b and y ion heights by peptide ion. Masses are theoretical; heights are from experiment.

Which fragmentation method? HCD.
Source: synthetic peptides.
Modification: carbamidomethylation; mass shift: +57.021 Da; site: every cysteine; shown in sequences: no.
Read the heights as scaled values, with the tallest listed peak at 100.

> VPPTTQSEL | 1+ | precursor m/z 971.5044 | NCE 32
197.128   16 b_2, 294.181   3 b_3
395.229   3 b_4, 476.235   2 y_4
496.277   3 b_5, 577.283   2 y_5
624.335   10 b_6, 711.367   4 b_7
775.383   14 y_7, 840.410   9 b_8
872.436   100 y_8

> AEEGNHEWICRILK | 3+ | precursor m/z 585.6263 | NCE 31
147.113   10 y_1, 187.144   1 y_3(2+)
201.087   49 b_2, 260.197   6 y_2
330.130   2 b_3, 373.281   2 y_3
401.752   3 y_6(2+), 494.792   3 y_7(2+)
529.382   4 y_4, 559.313   5 y_8(2+)
627.842   12 y_9(2+), 638.253   2 b_6
684.864   6 y_10(2+), 689.413   17 y_5
691.799   5 b_11(2+), 713.375   40 y_11(2+)
748.341   6 b_12(2+), 767.295   3 b_7
777.896   100 y_12(2+), 802.497   9 y_6
804.883   4 b_13(2+), 842.417   24 y_13(2+)
953.375   3 b_8, 988.576   15 y_7
1117.619   8 y_8

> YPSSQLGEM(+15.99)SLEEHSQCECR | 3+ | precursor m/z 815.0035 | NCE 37
175.119   16 y_1, 261.123   21 b_2
335.150   42 y_2, 348.155   11 b_3
435.187   4 b_4, 464.192   11 y_3
488.690   19 y_7(2+), 553.211   5 y_8(2+)
563.246   7 b_5, 617.732   3 y_9(2+)
624.223   27 y_4, 674.274   5 y_10(2+)
676.330   4 b_6, 717.790   10 y_11(2+)
752.281   25 y_5, 791.308   6 y_12(2+)
839.313   100 y_6, 862.394   4 b_8
884.340   7 y_14(2+), 940.882   4 y_15(2+)
976.372   56 y_7, 1105.415   36 y_8
1234.458   32 y_9, 1347.542   10 y_10
1434.574   19 y_11

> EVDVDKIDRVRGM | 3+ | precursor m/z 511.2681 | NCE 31
150.058   3 y_1, 229.118   3 b_2
309.679   6 y_5(2+), 423.734   5 y_7(2+)
462.249   3 y_4, 487.782   23 y_8(2+)
545.295   45 y_9(2+), 594.830   25 y_10(2+)
618.350   2 y_5, 652.343   100 y_11(2+)
691.873   3 b_12(2+), 701.877   6 y_12(2+)

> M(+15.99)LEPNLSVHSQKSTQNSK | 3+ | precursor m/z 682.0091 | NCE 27
147.113   2 y_1, 234.145   1 y_2
261.127   18 b_2, 390.169   25 b_3
572.789   2 y_10(2+), 622.323   2 y_11(2+)
664.326   2 y_6, 665.839   2 y_12(2+)
722.381   1 y_13(2+), 779.403   3 y_14(2+)
827.929   100 y_15(2+), 892.450   22 y_16(2+)
948.992   4 y_17(2+), 1007.512   2 y_9
1144.571   4 y_10

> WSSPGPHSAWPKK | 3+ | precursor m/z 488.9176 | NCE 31
147.113   26 y_1, 274.119   6 b_2
275.208   6 y_2, 372.261   31 y_3
427.238   4 y_7(2+), 475.764   13 y_8(2+)
504.275   14 y_9(2+), 552.801   100 y_10(2+)
558.340   5 y_4, 596.317   31 y_11(2+)
629.377   4 y_5, 639.833   40 y_12(2+)
659.820   9 b_12(2+), 716.409   15 y_6
853.468   4 y_7, 907.406   8 b_9
950.521   3 y_8, 1007.542   5 y_9
1104.595   3 y_10

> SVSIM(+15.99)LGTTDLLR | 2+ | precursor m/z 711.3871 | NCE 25
175.119   8 y_1, 187.108   19 b_2
274.140   18 b_3, 288.203   5 y_2
387.224   7 b_4, 401.287   5 y_3
516.314   7 y_4, 518.279   39 y_9(2+)
534.259   11 b_5, 574.821   23 y_10(2+)
617.362   13 y_5, 618.337   30 y_11(2+)
647.343   7 b_6, 667.871   3 y_12(2+)
704.365   1 b_7, 718.409   19 y_6
775.431   100 y_7, 888.515   58 y_8
1035.550   71 y_9, 1148.634   7 y_10
1235.666   26 y_11

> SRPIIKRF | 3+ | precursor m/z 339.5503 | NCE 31
166.086   4 y_1, 244.140   43 b_2
282.187   3 y_4(2+), 322.187   22 y_2
341.193   18 b_3, 387.255   2 y_6(2+)
426.282   74 b_7(2+), 450.282   100 y_3
454.277   79 b_4, 563.366   45 y_4
567.361   2 b_5, 676.450   6 y_5

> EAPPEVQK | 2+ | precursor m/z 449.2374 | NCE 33
147.113   14 y_1, 201.087   5 b_2
275.171   8 y_2, 300.671   14 y_5(2+)
349.198   100 y_6(2+), 374.240   11 y_3
503.282   8 y_4, 600.335   87 y_5
697.388   48 y_6